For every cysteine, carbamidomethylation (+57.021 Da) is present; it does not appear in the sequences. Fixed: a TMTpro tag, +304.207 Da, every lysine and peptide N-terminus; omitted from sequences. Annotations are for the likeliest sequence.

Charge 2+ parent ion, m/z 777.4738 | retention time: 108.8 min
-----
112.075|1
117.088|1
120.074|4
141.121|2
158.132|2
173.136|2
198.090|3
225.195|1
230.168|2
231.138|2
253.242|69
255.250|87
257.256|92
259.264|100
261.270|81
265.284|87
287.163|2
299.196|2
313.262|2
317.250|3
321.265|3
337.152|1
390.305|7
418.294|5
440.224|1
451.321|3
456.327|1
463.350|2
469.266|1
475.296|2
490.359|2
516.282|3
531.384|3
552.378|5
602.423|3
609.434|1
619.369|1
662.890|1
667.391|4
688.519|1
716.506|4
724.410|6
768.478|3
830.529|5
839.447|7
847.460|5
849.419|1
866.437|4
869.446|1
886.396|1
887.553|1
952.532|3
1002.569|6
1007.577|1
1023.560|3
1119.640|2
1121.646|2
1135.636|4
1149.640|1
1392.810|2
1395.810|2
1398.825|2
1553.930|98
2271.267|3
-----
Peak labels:
* 451.321 = y1
* 552.378 = y2
* 667.391 = y3
* 724.410 = y4
* 839.447 = y5
* 952.532 = y6
* 1023.560 = y7
* 418.294 = b1
* 531.384 = b2
* 602.423 = b3
* 830.529 = b5
* 887.553 = b6
* 1002.569 = b7
* 1119.640 = y8-NH3
* 390.305 = a1
* 768.478 = precursor-H2O++
Proposed sequence: IIALDGDTK 90%
Share of listed intensity explained: 9%
Cleavages seen: 8 of 8
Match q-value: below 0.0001
From protein: Transketolase (Tkt, G3GUU5)
Precursor neutral mass: 1552.933 Da
Order not shown by the fragments: none

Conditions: Sample species: Cricetulus griseus. Sample details: run type: fraction series; strain: CHO-K1 GS; material: cells; extract: tryptic peptides, high pH reversed-phase fraction; fraction: fraction 3. Cleavage enzyme: trypsin. Measurements were performed with timsTOF Pro as the instrument.